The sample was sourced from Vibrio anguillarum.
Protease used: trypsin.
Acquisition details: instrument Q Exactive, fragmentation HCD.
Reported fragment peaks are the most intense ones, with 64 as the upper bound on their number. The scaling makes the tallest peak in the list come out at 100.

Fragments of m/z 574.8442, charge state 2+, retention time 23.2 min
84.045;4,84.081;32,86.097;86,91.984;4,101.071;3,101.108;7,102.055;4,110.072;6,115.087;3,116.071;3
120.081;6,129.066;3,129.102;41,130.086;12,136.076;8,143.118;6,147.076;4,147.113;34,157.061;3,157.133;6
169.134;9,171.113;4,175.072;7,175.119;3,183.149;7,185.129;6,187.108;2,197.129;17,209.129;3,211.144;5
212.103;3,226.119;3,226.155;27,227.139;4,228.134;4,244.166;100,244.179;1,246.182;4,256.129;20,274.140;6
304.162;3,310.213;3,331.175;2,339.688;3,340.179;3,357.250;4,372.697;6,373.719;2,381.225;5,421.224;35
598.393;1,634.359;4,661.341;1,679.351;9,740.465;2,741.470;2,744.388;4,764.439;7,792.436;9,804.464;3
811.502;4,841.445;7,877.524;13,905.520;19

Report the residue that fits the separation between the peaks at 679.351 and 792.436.
The separation is 113.085, consistent with leucine or isoleucine (L/I) at residue mass 113.084.

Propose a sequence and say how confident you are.
[Gln->pyro-Glu]-QLRPNSILPK
Reliability: 0.99

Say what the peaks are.
147.113 = y1 | 244.166 = y2 | 357.250 = y3 | 381.225 = b3 | 679.351 = b6 | 340.179 = b6^2 | 792.436 = b7 | 905.520 = b8 | 129.102 = y1-H2O | 130.086 = y1-NH3 | 226.155 = y2-H2O | 227.139 = y2-NH3 | 661.341 = b6-H2O | 331.175 = b6-H2O^2 | 84.045 = a1 | 197.129 = a2 | 764.439 = a7 | 877.524 = a8 | 183.149 = internal LP-CO | 211.144 = internal LP | 212.103 = internal PN | 84.081 = immonium K-NH3 | 86.097 = immonium L/I | 101.071 = immonium Q | 101.108 = immonium K

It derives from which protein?
Large ribosomal subunit protein bL35 (rpmI, A0A191WAU9), residues 42 to 51.

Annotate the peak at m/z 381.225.
m/z 381.225 corresponds to b3, i.e. the first 3 residues (QLR), charge 1+.

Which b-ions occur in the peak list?
b3, b6, b7 and b8.